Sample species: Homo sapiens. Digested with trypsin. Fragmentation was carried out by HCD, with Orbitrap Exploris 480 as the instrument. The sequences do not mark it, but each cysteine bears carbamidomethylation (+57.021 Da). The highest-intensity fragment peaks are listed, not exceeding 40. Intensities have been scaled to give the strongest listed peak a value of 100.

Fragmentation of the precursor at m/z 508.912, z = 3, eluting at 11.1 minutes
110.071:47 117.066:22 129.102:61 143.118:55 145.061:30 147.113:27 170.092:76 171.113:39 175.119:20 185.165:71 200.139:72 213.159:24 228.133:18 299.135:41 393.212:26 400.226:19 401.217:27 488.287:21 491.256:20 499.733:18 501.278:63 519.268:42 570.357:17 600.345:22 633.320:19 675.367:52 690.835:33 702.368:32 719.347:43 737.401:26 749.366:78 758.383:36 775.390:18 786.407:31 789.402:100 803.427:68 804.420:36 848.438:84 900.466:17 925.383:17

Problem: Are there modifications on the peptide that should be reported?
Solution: No modification to report.

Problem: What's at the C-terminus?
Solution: R, arginine.

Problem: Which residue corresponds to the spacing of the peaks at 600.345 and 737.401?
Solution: The gap is 137.056, which matches histidine (H), residue mass 137.059.

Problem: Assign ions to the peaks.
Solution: y5 at 501.278, Imm-H at 110.071, y13^2 at 719.347, y9^2 at 519.268, y12^2 at 690.835, b2 at 145.061, y7 at 737.401, y6 at 600.345, a2 at 117.066, y1 at 175.119, y4 at 400.226, y11^2 at 633.320, y8 at 900.466, b8 at 925.383

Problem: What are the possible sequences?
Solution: {"SGDEVHYHVTAGPR": "99%"}

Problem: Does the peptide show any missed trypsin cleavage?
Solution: No site was missed.

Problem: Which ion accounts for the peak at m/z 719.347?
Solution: Peak m/z 719.347 -> y13^2: the last 13 residues (GDEVHYHVTAGPR), charge 2+.

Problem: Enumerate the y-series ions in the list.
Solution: y1, y4, y5, y6, y7, y8, y9, y11, y12 and y13.

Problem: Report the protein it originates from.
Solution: Chondroitin sulfate proteoglycan 4 (CSPG4, Q6UVK1), residues 1160 to 1173.